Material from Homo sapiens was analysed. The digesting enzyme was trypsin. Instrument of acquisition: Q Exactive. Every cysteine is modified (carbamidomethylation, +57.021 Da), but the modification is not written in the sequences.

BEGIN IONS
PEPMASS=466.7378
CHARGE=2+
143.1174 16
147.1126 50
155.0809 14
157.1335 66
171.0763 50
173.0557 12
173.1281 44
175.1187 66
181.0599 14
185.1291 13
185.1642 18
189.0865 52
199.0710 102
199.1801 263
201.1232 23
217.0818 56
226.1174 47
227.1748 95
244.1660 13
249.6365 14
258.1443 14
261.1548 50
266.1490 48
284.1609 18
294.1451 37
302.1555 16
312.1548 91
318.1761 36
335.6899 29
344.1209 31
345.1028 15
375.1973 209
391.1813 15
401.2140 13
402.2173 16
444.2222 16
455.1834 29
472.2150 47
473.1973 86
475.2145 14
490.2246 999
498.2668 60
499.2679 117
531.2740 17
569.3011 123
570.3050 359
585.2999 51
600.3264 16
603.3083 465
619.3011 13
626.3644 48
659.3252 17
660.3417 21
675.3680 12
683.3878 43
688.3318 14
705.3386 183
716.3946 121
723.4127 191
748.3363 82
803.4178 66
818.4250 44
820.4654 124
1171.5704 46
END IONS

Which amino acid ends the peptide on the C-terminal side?
That is lysine (K).

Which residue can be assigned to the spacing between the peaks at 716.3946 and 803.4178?
With a residue mass of 87.0320, serine (S) matches the gap of 87.0232.

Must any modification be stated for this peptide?
No, none.

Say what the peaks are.
147.1126	y1
173.0557	internal DG
173.1281	internal SL-CO
189.0865	a2
199.0710	b2-H2O
199.1801	internal LL-CO
201.1232	internal SL
217.0818	b2
227.1748	internal LL
261.1548	y2
302.1555	y6++
312.1548	b3-H2O
318.1761	y3
344.1209	internal DGGN
375.1973	y4
402.2173	y8++
472.2150	y5-H2O
473.1973	y5-NH3
490.2246	y5
585.2999	y6-H2O
603.3083	y6
716.3946	y7
803.4178	y8

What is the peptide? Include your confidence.
ESLLDGGNK - very high

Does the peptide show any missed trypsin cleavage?
It has none.

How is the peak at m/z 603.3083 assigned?
The identity of the m/z 603.3083 peak is y6: the last 6 residues (LDGGNK), charge 1+.